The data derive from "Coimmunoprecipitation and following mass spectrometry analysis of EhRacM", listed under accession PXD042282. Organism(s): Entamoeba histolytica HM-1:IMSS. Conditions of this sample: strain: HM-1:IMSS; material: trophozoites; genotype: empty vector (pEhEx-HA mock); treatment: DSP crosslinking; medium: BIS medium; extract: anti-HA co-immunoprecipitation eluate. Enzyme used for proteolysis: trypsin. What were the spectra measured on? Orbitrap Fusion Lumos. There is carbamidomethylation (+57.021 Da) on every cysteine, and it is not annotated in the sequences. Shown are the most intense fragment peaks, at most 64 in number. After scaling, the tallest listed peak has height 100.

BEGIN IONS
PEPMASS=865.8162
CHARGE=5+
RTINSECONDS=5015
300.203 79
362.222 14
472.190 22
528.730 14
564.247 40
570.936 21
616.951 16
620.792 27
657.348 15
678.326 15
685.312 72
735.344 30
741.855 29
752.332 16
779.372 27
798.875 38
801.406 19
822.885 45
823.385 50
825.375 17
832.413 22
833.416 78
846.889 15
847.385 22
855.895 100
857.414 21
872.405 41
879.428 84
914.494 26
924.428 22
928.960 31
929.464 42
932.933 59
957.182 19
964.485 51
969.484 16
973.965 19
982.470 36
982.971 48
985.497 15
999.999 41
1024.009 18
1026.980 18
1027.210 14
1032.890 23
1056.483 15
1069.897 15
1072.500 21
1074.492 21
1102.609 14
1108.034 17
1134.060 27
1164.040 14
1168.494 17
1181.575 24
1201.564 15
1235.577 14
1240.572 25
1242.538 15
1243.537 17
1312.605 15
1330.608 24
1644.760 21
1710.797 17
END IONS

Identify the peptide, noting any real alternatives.
TASHDRCDIALELNNPGVFSEAAVISNLEESIHGCNSVAK (99%)

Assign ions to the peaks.
  472.190 b8^2
  528.730 b9^2
  564.247 b10^2
  570.936 b15^3
  620.792 b11^2
  678.326 y6
  685.312 b12^2
  735.344 y7
  741.855 b13^2
  779.372 y14^2
  798.875 b14^2
  822.885 y15^2
  823.385 y15^2 iso1
  846.889 b15-H2O^2
  847.385 b15-NH3^2
  855.895 b15^2
  872.405 y8
  879.428 y16^2
  924.428 b17-NH3^2
  928.960 y17^2
  929.464 y17^2 iso1
  932.933 b17^2
  964.485 y18^2
  973.965 b18-NH3^2
  982.470 b18^2
  982.971 b18^2 iso1
  985.497 y9
  999.999 y19^2
  1108.034 y21^2
  1164.040 b21^2
  1181.575 y22^2
  1201.564 y11
  1240.572 b11
  1312.605 y12-H2O
  1330.608 y12
  1644.760 y15
  1710.797 b15